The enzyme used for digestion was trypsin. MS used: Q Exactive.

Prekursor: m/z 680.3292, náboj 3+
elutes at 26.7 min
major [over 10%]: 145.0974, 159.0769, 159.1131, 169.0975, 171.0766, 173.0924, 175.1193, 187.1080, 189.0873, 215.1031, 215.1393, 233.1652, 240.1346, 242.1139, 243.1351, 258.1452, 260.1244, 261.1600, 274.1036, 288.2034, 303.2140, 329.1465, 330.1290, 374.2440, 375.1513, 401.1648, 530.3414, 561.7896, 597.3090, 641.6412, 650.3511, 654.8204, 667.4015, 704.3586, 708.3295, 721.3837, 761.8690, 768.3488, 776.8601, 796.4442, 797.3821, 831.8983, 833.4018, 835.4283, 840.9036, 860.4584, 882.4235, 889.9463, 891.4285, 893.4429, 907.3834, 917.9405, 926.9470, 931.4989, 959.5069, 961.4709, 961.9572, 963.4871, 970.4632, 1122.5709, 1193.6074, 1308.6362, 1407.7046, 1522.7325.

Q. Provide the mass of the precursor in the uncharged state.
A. 2037.966 Da, found by subtracting 1.00728 from the m/z and multiplying the difference by 3.

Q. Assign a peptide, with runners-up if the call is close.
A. VSATSADVDAYYEHNLKR, 90%

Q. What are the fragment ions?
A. 145.0974 internal-AT-28; 159.0769 internal-SA; 159.1131 a2; 169.0975 b2-18; 171.0766 internal-TS-18; 173.0924 internal-AT; 175.1193 y1; 187.1080 b2; 189.0873 internal-TS; 215.1031 internal-DV; 240.1346 b3-18; 242.1139 internal-SAT-18; 258.1452 b3; 260.1244 internal-SAT; 274.1036 internal-SAD; 303.2140 y2; 330.1290 internal-DVD; 375.1513 internal-TSAD; 401.1648 internal-ADVD; 530.3414 y4; 561.7896 y8^2+; 597.3090 y9^2+; 654.8204 y10^2+; 667.4015 y5; 704.3586 y11^2+; 761.8690 y12^2+; 796.4442 y6; 797.3821 y13^2+; 831.8983 y14-18^2+; 840.9036 y14^2+; 882.4235 y15-18^2+; 891.4285 y15^2+; 917.9405 y16-18^2+; 926.9470 y16^2+; 959.5069 y7; 961.9572 y17-17^2+; 970.4632 y17^2+; 1122.5709 y8; 1193.6074 y9; 1308.6362 y10; 1407.7046 y11; 1522.7325 y12

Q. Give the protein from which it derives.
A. Periplasmic chaperone PpiD (ppiD, A0A6L9JNT7), residues 247 to 264.